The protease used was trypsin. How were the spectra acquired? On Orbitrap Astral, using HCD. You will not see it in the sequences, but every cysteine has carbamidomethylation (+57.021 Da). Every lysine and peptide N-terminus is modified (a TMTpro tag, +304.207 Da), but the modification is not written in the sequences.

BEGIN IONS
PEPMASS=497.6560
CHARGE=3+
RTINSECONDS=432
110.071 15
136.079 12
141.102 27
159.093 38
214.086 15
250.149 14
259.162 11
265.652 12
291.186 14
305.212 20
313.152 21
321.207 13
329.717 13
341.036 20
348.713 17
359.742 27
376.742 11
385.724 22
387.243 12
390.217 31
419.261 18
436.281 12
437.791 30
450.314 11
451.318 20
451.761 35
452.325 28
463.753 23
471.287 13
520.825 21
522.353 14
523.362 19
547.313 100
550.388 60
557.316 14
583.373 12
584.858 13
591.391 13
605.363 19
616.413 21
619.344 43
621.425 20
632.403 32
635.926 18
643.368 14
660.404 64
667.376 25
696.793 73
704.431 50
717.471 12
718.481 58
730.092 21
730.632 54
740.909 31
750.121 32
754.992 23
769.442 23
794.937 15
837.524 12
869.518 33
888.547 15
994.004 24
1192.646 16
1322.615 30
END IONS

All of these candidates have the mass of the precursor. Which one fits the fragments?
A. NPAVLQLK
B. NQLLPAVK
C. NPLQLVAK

B. Looking at matched b and y ions, we get 2 for A, 8 for B and 4 for C.

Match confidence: almost certain
Fragment ions: 451.318 [y1 +K]; 550.388 [y2 +V]; 621.425 [y3 +A]; 718.481 [y4 +P]; 359.742 [y4++]; 419.261 [b1 +N]; 547.313 [b2 +Q]; 660.404 [b3 +L]; 643.368 [b3-NH3]; 632.403 [a3]; 305.212 [tag ion]